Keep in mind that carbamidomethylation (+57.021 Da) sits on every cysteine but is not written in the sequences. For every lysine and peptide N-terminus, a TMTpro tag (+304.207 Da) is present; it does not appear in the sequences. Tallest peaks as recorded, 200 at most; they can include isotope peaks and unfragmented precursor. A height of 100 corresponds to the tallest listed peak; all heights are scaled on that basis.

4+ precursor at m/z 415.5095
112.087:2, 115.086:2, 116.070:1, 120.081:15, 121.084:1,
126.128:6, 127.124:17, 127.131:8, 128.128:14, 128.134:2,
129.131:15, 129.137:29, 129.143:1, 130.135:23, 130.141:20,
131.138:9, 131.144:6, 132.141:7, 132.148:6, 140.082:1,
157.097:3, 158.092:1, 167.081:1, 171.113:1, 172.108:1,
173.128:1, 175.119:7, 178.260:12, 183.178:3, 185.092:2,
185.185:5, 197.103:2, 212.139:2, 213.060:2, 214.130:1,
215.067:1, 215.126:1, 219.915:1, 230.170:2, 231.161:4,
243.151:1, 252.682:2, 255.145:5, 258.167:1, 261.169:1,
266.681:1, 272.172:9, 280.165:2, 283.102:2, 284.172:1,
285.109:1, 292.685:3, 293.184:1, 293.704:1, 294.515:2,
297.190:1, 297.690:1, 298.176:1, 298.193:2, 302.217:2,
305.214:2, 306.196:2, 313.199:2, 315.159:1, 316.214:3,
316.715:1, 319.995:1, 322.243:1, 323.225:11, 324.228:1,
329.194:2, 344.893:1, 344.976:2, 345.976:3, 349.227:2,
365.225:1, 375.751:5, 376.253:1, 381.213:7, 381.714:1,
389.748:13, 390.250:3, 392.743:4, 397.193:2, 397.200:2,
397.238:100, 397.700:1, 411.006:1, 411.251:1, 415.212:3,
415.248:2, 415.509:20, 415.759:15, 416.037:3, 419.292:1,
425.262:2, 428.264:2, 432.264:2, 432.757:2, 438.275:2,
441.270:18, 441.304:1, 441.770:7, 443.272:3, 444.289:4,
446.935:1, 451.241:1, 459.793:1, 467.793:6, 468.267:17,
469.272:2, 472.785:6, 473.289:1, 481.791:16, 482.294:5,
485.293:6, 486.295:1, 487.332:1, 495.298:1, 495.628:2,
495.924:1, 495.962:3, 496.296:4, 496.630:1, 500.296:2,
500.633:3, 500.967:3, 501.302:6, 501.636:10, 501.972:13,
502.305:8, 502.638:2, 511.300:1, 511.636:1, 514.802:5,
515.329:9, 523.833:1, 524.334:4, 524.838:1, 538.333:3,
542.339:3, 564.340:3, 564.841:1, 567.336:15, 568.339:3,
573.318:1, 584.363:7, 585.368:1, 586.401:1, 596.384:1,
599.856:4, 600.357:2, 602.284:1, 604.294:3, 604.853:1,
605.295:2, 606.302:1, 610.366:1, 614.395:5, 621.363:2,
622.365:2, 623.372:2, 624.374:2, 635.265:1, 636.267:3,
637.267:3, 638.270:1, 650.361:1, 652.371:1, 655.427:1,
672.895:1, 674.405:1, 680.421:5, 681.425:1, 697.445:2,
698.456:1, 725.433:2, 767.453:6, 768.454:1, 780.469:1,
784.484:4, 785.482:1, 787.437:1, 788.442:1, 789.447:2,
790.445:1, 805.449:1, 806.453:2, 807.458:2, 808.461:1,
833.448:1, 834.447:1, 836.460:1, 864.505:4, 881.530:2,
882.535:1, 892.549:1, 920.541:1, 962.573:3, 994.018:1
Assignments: 175.119 y1 +R; 272.172 y2 +P; 485.293 y4 +GR; 243.151 y4 2+; 584.363 y5 +V; 292.685 y5 2+; 697.445 y6 +I; 349.227 y6 2+; 784.484 y7 +S; 392.743 y7 2+; 881.530 y8 +P; 441.270 y8 2+; 294.515 y8 3+; 514.802 y9 2+ +F; 564.340 y10 2+ +V; 599.856 y11 2+ +A; 231.161 b1 2+ +R; 266.681 b2 2+ +A; 316.214 b3 2+ +V; 389.748 b4 2+ +F; 438.275 b5 2+ +P; 962.573 b6 +S; 481.791 b6 2+; 538.333 b7 2+ +I; 158.092 y1-NH3; 255.145 y2-NH3; 468.267 y4-NH3; 567.336 y5-NH3; 284.172 y5-NH3 2+; 680.421 y6-NH3; 767.453 y7-NH3; 864.505 y8-NH3; 432.264 y8-H2O 2+; 432.757 y8-NH3 2+; 515.329 b2-NH3; 258.167 b2-NH3 2+; 614.395 b3-NH3; 472.785 b6-H2O 2+; 411.006 parent-H2O 4+; 411.251 parent-NH3 4+; 415.509 parent 4+; 157.097 int VG; 167.081 int PS-H2O; 171.113 int AV; 185.092 int PS; 214.130 int GR; 280.165 int PSI-H2O; 298.176 int PSI; 313.199 int VGR; 610.366 int PSIVGR; 112.087 imm(R-NH3); 120.081 imm(F); 305.214 whole tag; 126.128 reporter; 127.124 reporter; 127.131 reporter; 128.128 reporter; 128.134 reporter; 129.131 reporter; 129.137 reporter; 129.143 reporter; 130.135 reporter; 130.141 reporter; 131.138 reporter; 131.144 reporter; 132.141 reporter; 132.148 reporter; 121.084 imm(F) isotope; 293.184 y5 2+ isotope; 316.715 b3 2+ isotope; 390.250 b4 2+ isotope; 415.759 parent 4+ isotope; 441.770 y8 2+ isotope; 469.272 y4-NH3 isotope; 473.289 b6-H2O 2+ isotope; 482.294 b6 2+ isotope; 486.295 y4 isotope; 564.841 y10 2+ isotope; 568.339 y5-NH3 isotope; 585.368 y5 isotope; 600.357 y11 2+ isotope; 681.425 y6-NH3 isotope; 768.454 y7-NH3 isotope; 785.482 y7 isotope; 882.535 y8 isotope
Proposed peptide: RAVFPSIVGRPR (firm)
Mods: only the fixed ones | Chemical formula: C69[13C]7H128N22[15N]2O17 | Calculated mass: 1658.0065 Da | Matched intensity: 57% | Stretches of unproven order: G9-R10

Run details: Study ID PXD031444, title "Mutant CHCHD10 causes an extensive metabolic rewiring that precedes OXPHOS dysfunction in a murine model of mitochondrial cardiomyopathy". The sample originates from Mus musculus. Sample conditions: material: heart. Digestion: trypsin. The peptide ions were fragmented by HCD; the mass spectrometer was Orbitrap Fusion Lumos.